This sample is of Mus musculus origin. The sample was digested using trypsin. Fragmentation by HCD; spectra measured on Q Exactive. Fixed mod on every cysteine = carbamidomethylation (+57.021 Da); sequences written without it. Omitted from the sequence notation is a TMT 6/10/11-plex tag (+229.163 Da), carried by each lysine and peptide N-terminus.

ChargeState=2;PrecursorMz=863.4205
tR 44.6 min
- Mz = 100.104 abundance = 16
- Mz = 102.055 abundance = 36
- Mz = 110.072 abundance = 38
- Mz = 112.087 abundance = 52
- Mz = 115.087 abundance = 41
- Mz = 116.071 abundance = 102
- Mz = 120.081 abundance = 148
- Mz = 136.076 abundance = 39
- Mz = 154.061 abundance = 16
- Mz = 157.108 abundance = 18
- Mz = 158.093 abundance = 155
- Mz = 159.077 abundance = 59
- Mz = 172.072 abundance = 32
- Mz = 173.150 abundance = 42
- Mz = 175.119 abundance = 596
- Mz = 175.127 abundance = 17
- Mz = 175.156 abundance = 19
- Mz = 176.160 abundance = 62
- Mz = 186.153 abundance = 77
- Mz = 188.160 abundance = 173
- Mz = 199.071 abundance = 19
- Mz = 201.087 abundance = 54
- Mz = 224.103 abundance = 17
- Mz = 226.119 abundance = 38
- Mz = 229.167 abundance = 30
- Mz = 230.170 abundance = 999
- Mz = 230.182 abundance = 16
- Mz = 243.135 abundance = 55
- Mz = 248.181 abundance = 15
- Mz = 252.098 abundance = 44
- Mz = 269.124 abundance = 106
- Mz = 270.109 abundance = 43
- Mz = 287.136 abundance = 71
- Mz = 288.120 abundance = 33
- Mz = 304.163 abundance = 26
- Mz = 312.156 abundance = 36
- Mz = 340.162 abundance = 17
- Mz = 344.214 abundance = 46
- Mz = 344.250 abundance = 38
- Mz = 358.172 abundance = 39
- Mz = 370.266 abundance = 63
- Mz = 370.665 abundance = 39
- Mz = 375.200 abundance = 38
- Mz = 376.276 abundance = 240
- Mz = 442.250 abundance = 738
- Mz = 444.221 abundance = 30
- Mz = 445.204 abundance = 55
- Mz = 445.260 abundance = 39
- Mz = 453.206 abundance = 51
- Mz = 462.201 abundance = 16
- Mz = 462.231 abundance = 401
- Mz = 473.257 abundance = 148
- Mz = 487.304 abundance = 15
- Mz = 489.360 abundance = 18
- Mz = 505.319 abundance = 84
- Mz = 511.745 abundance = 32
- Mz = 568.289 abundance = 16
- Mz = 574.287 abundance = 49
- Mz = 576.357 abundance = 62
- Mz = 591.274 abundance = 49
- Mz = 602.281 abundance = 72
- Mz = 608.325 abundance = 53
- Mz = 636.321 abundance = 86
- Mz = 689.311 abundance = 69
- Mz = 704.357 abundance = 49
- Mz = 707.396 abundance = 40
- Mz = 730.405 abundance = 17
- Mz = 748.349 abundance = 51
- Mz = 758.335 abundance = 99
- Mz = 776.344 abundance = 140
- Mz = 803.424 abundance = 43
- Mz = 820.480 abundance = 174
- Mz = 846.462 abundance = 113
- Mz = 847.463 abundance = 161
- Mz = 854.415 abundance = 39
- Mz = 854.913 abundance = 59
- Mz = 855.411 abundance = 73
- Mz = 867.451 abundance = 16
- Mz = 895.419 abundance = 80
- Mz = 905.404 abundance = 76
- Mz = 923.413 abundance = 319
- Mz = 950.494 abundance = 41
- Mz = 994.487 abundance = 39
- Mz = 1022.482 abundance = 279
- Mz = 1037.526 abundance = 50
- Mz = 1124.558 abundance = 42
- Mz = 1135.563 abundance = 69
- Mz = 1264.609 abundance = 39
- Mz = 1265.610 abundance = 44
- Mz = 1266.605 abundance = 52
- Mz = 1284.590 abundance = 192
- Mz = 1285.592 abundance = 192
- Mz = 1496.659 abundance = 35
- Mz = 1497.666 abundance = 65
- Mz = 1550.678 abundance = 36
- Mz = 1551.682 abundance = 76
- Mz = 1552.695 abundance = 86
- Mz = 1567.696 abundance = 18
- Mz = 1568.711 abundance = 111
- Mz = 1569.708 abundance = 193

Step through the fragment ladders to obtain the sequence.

From precursor m/z 863.4205 and charge 2+, the neutral mass comes to 1724.826 Da.

Take water plus a proton (19.018) as the start and read the y series from the C-terminus:
y1 175.119: +156.101 = R
y2 304.163: +129.044 = E
y3 375.200: +71.037 = A
y4 462.231: +87.031 = S
y5 591.274: +129.043 = E
y6 704.357: +113.083 = L/I
y7 803.424: +99.067 = V
y8 950.494: +147.070 = F
y9 1037.526: +87.032 = S
y10 1124.558: +87.032 = S
y11 1284.590: +160.032 = C(+57.02)
Mass difference, last y ion to MH+: 441.24 = a gap, perhaps D + P, after taking off the terminal +229.16

Reading from the N-terminal end, the b series starts at a proton (1.007):
b2 442.250: +441.243 = a gap, perhaps D + P, after taking off the terminal +229.16
b3 602.281: +160.031 = C(+57.02)
b4 689.311: +87.030 = S
b5 776.344: +87.033 = S
b6 923.413: +147.069 = F
b7 1022.482: +99.069 = V
b8 1135.563: +113.081 = L/I
b9 1264.609: +129.046 = E

Partial sequence: {441.243}CSSFVLESAER. L is written for L/I.

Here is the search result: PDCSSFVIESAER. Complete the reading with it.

Gap 441.243 -> [TMT6plex]-PD (441.243)
Its calculated mass is 1724.824 Da, and the precursor gives 1724.826.

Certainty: confident
Peak annotations:
imm. E	102.06
imm. R-NH3	112.09
imm. F	120.08
y1-H2O	157.11
y1-NH3	158.09
internal-SA	159.08
y1	175.12
internal-AE	201.09
cleaved tag	230.17
internal-IE	243.14
internal-ESA-H2O	270.11
y2-NH3	287.14
internal-ESA	288.12
y2	304.16
y3-NH3	358.17
y3	375.20
b2	442.25
y4-H2O	444.22
y4-NH3	445.20
y4	462.23
a3	574.29
y5	591.27
b3	602.28
b4	689.31
y6	704.36
a5	748.35
b5-H2O	758.34
b5	776.34
y7	803.42
precursor-H2O²⁺	854.42
precursor-NH3²⁺	854.91
precursor-NH3²⁺+i	855.41
a6	895.42
b6-H2O	905.40
b6	923.41
y8	950.49
a7	994.49
b7	1022.48
y9	1037.53
y10	1124.56
b8	1135.56
b9	1264.61
b9+i	1265.61
b9+2i	1266.61
y11	1284.59
y11+i	1285.59